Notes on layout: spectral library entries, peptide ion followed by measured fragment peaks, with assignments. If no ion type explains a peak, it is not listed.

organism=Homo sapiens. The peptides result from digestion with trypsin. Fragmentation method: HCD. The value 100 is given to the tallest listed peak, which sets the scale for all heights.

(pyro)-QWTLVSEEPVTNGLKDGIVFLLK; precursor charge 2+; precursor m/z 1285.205
[2058.145, 6] y19; [2050.046, 6] b19; [1959.089, 41] y18; [1950.985, 6] b18; [1942.065, 6] y18-NH3
[1872.049, 9] y17; [1780.871, 10] b16; [1743.006, 20] y16; [1613.964, 87] y15; [1596.940, 8] y15-NH3
[1417.853, 21] y13; [1316.794, 14] y12; [1276.699, 23] p-H2O 2+ isotope; [1276.191, 9] p-H2O 2+; [1202.750, 14] y11
[1152.552, 6] b10; [1086.625, 9] y20 2+ isotope; [1086.121, 5] y20 2+; [1032.645, 11] y9; [1029.582, 8] y19 2+
[1025.533, 7] b19 2+; [980.045, 24] y18 2+; [975.995, 7] b18 2+; [956.436, 10] b8; [919.455, 11] b17 2+
[904.551, 12] y8; [872.510, 13] y16 2+ isotope; [872.008, 10] y16 2+; [863.006, 9] y16-H2O 2+; [809.385, 11] b7-H2O
[807.486, 36] y15 2+; [789.523, 27] y7; [698.351, 15] b6; [680.341, 12] b6-H2O; [619.418, 12] y5
[611.319, 93] b5; [583.324, 12] a5; [520.350, 27] y4; [512.251, 100] b4; [494.240, 41] b4-H2O
[484.257, 27] a4; [445.194, 6] int VSEE; [399.167, 52] b3; [381.156, 8] b3-H2O; [373.281, 16] y3
[260.197, 17] y2
Confidence in the match: near certain

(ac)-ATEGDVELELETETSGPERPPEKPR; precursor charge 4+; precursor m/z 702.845
[976.490, 21] y17 2+; [967.487, 23] y17-H2O 2+; [911.969, 40] y16 2+; [902.964, 31] y16-H2O 2+; [855.427, 76] y15 2+
[846.421, 47] y15-H2O 2+; [839.378, 17] b8-H2O; [790.905, 100] y14 2+; [781.901, 27] y14-H2O 2+; [740.381, 49] y13 2+
[726.294, 48] b7-H2O; [675.861, 56] y12 2+; [666.855, 18] y12-H2O 2+; [625.337, 19] y11 2+; [597.255, 26] b6-H2O
[581.821, 35] y10 2+; [553.308, 14] y9 2+; [498.183, 18] b5-H2O; [401.167, 16] b4; [344.146, 13] b3
[326.135, 23] b3-H2O; [243.134, 27] int EL; [231.098, 30] int TE; [215.139, 14] int EL-CO; [215.102, 21] b2
[213.087, 13] int TE-H2O; [203.103, 16] int TE-CO; [197.092, 18] b2-H2O; [102.055, 45] imm. E
Confidence in the match: near certain

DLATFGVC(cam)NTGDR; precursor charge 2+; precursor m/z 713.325
[1197.531, 16] y11; [1179.519, 3] y11-H2O; [1126.495, 39] y10; [1108.483, 3] y10-H2O; [1025.446, 66] y9
[1008.418, 2] y9-NH3; [1007.430, 2] y9-H2O; [878.378, 100] y8; [861.352, 6] y8-NH3; [860.362, 3] y8-H2O
[821.355, 18] y7; [722.288, 47] y6; [705.263, 6] y6-NH3; [590.264, 4] y11-H2O 2+; [562.258, 14] y5
[545.231, 3] y5-NH3; [513.228, 3] y9 2+; [464.197, 2] int FGVC(cam); [448.215, 5] y4; [411.182, 3] y7 2+
[401.203, 10] b4; [383.192, 17] b4-H2O; [373.208, 7] a4; [361.648, 3] y6 2+; [347.167, 5] y3
[306.144, 5] int TFG; [304.166, 2] int FGV; [300.155, 27] b3; [286.176, 2] int LAT; [282.145, 2] b3-H2O
[249.123, 9] int TF; [229.118, 59] b2; [221.128, 13] int TF-CO; [205.097, 3] int FG; [201.123, 67] a2
[175.119, 20] y1; [173.092, 5] int AT; [155.081, 2] int AT-H2O; [145.097, 3] int AT-CO; [120.081, 10] imm. F
Confidence in the match: near certain

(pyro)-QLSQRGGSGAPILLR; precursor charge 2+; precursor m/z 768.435
[1361.750, 52] b14; [1333.759, 26] a14; [1248.661, 37] b13; [1135.584, 37] b12; [1107.592, 15] a12
[1079.630, 23] y11-NH3; [940.554, 81] y10; [925.447, 74] b10; [897.452, 7] a10; [883.534, 20] y9
[854.403, 15] b9; [826.516, 8] y8; [759.927, 52] p-NH3 2+; [759.430, 48] p-H2O 2+; [739.491, 28] y7
[682.459, 6] y6; [636.308, 5] b6-NH3; [612.868, 7] y12 2+; [611.425, 44] y5; [596.311, 28] b5
[594.395, 9] y5-NH3; [559.290, 4] b12-H2O 2+; [548.833, 5] y11 2+; [540.318, 5] y11-NH3 2+; [511.754, 15] b11 2+
[463.228, 20] b10 2+; [401.286, 13] y3; [384.259, 16] y3-NH3; [312.155, 3] b3; [288.201, 8] y2
[271.177, 26] y2-NH3; [225.121, 3] b2; [216.097, 15] int SQ; [211.143, 4] int PI; [198.087, 4] int SQ-H2O
[183.148, 4] int PI-CO; [175.119, 100] y1; [158.092, 5] y1-NH3; [157.107, 3] y1-H2O
Confidence in the match: near certain